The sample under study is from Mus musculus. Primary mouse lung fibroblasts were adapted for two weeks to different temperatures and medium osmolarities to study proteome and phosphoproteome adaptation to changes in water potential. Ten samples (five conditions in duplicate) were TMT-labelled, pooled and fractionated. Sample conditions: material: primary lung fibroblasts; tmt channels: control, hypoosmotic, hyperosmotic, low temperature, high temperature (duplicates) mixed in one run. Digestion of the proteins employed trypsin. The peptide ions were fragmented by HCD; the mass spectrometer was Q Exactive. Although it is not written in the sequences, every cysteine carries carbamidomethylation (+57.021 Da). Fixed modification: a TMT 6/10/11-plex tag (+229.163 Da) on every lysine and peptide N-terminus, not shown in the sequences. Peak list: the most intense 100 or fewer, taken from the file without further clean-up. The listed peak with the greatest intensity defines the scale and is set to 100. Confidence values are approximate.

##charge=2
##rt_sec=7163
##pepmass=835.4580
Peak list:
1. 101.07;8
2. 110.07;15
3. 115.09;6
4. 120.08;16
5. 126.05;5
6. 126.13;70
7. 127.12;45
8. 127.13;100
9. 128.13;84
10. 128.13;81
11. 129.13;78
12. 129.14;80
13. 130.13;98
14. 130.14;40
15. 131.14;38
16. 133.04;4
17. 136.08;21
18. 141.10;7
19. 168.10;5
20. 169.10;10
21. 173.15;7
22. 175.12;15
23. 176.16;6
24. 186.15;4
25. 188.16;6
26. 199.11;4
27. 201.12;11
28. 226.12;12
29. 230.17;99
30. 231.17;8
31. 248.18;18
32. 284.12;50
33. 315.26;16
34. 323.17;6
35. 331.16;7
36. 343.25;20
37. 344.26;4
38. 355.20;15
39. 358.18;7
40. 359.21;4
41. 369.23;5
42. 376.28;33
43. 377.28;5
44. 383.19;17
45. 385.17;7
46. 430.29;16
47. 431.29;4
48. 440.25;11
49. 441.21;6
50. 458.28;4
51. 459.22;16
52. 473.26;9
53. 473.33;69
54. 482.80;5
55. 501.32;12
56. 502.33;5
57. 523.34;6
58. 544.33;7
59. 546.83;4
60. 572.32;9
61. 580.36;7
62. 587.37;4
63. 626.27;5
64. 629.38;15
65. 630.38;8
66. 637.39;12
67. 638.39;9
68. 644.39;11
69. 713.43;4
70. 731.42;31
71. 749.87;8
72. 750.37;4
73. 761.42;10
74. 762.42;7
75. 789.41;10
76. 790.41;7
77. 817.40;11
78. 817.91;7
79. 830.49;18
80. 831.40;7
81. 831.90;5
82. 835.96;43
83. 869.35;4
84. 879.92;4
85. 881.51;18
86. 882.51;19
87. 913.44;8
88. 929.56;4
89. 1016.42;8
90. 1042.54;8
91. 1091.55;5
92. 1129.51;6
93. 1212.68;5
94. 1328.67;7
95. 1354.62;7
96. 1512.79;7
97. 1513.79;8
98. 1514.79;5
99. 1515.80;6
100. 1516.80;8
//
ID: LSAQCPFGGFK
Est. probability: 99%
Next best: none found
Modified residues: only the fixed ones
Elemental formula: C71[13C]8H122N16[15N]2O19S
Monoisotopic mass: 1668.9063 Da
Mass error: -2.9 ppm
Cleavages seen: 9 of 10
Protein match: Aldehyde dehydrogenase 1A1 (Aldh1a1, P24549)
Observed mass: 1668.901 Da
Stretches of unproven order: P6-F7
Annotated peaks: 127.13: tag reporter | 230.17: intact tag | 130.13: tag reporter | 128.13: tag reporter | 128.13: tag reporter | 129.14: tag reporter | 129.13: tag reporter | 126.13: tag reporter | 473.33: a(3) | 127.12: tag reporter | 130.14: tag reporter | 131.14: tag reporter | 376.28: y(1) | 343.25: b(1) | 882.51: y(6) 13C | 881.51: y(6) | 120.08: imm(F) | 315.26: a(1) | 430.29: b(2) | 629.38: b(4) | 501.32: b(3) | 637.39: y(4) | 761.42: a(5) | 789.41: b(5) | 638.39: y(4) 13C | 630.38: b(4) 13C | 101.07: imm(Q) | 231.17: intact tag 13C | 762.42: a(5) 13C | 580.36: y(3) | 790.41: b(5) 13C | 523.34: y(2) | 377.28: y(1) 13C | 502.33: b(3) 13C | 431.29: b(2) 13C | 133.04: imm(C(cam)) | 344.26: b(1) 13C